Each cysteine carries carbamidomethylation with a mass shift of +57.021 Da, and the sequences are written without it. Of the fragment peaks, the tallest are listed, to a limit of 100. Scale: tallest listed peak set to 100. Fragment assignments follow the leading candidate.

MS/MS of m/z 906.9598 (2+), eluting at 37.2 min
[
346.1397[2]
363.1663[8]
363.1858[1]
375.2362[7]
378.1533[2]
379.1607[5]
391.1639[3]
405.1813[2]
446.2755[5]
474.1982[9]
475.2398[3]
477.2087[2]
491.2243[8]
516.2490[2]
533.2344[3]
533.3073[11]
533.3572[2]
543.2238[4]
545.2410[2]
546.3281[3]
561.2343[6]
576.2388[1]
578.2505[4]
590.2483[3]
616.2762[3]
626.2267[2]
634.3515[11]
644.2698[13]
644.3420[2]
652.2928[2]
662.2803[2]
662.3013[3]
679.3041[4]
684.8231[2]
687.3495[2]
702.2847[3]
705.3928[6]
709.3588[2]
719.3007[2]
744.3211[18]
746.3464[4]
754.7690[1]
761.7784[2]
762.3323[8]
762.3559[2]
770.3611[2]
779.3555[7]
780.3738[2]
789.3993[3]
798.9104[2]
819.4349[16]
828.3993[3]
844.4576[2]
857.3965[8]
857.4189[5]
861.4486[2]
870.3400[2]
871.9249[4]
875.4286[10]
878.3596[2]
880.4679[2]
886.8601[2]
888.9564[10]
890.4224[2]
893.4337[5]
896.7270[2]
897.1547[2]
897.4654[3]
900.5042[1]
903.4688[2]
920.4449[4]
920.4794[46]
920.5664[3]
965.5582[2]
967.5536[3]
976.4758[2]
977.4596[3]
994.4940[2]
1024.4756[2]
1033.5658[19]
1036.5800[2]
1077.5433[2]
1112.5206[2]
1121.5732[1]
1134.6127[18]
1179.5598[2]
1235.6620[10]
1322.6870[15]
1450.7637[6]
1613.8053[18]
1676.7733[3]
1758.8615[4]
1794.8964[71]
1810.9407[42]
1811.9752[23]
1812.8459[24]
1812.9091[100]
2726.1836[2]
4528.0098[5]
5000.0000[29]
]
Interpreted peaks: 375.2362 = y3 +SIR; 446.2755 = y4 +A; 533.3073 = y5 +S; 634.3515 = y6 +T; 705.3928 = y7 +A; 819.4349 = y8 +N; 920.4794 = y9 +T; 1033.5658 = y10 +I; 1134.6127 = y11 +T; 1235.6620 = y12 +T; 1322.6870 = y13 +S; 1450.7637 = y14 +Q; 1613.8053 = y15 +Y; 363.1663 = b3 +QAY; 491.2243 = b4 +Q; 578.2505 = b5 +S; 679.3041 = b6 +T; 893.4337 = b8 +TI; 994.4940 = b9 +T; 1179.5598 = b11 +NA; 903.4688 = y9-NH3; 798.9104 = y15-NH3^2; 346.1397 = b3-NH3; 474.1982 = b4-NH3; 561.2343 = b5-NH3; 662.2803 = b6-NH3; 762.3323 = b7-H2O; 875.4286 = b8-H2O; 976.4758 = b9-H2O; 977.4596 = b9-NH3; 1812.9091 = prec; 379.1607 = internal YQS
Putative peptide: QAYQSTTITNATSASIR, probability 99%
Modified residues: none; Calculated monoisotopic mass: 1811.9014 Da; Error: +2.0 ppm; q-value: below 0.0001; Observed mass: 1811.905 Da; Order taken from the database: Q1-A2, S15-R17

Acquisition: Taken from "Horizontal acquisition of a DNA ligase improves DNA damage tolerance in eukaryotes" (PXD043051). The sample was sourced from Adineta vaga. The proteins underwent trypsin digestion. Spectra were acquired on timsTOF Pro.